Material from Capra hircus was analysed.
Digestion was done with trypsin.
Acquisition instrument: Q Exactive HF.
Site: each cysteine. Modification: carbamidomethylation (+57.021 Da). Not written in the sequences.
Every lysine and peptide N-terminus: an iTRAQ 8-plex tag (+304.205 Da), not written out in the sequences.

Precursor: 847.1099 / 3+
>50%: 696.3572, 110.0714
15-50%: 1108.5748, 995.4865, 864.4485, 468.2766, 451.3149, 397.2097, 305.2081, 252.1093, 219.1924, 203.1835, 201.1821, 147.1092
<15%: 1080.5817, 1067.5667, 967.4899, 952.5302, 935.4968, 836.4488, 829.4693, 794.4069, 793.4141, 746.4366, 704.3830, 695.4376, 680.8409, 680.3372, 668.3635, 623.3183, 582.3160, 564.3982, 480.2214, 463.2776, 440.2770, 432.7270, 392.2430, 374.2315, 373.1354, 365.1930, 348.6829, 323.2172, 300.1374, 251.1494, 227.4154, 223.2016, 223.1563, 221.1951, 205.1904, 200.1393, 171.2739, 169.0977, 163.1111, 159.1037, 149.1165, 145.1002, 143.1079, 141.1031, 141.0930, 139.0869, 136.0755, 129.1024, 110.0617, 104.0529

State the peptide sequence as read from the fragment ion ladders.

Neutral precursor mass: 2538.308 Da, from m/z 847.1099 at charge 3+.

y series, reading in from the C-terminus, initial value water plus a proton (19.018):
y1 451.3149: +432.2971 = K(+304.21)
y2 564.3982: +113.0833 = L/I
y3 695.4376: +131.0394 = M
y5 952.5302: +257.0926 = a gap consistent with C(+57.02) + P, or E + Q
y6 1067.5667: +115.0365 = D
From the last y ion to the whole peptide (MH+): 1471.75 = an unassigned stretch

Here is the b series, read from the N-terminus and starting from a proton (1.007):
b1 468.2766: +467.2693 = Y with the terminal +304.21
b2 582.3160: +114.0394 = N
b3 696.3572: +114.0412 = N
b4 793.4141: +97.0569 = P
b5 864.4485: +71.0344 = A
b6 995.4865: +131.0380 = M
b7 1108.5748: +113.0883 = L/I

Across the two ladders, b 1108.5748 to the complement of y 1067.5667: 364.18 = an unassigned stretch

Result: YNNPAML(364.18 Da)D(257.0926 Da)MLK, incomplete where a mass is shown. L is written for L/I.

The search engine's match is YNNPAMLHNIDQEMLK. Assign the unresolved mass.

364.18 = HNI (calculated 364.186)
257.0926 = QE (calculated 257.101)
Total: 2538.318 Da calculated, 2538.308 Da from the precursor.

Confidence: 99%
Matched peaks:
ion	m/z
imm(M)	104.0529
imm(H)	110.0714
imm(Y)	136.0755
int. PA-28	141.1031
int. PA	169.0977
int. LH-28	223.1563
int. LH	251.1494
int. HN	252.1093
int. PAM	300.1374
int. LHN	365.1930
int. DQE	373.1354
a1	440.2770
y1	451.3149
b1	468.2766
int. HNID	480.2214
y2	564.3982
b2	582.3160
b8(2+)	623.3183
a3	668.3635
b9(2+)	680.3372
b9(2+) 13C	680.8409
y3	695.4376
b3	696.3572
b4	793.4141
a5	836.4488
b5	864.4485
y5	952.5302
a6	967.4899
b6	995.4865
y6	1067.5667
a7	1080.5817
b7	1108.5748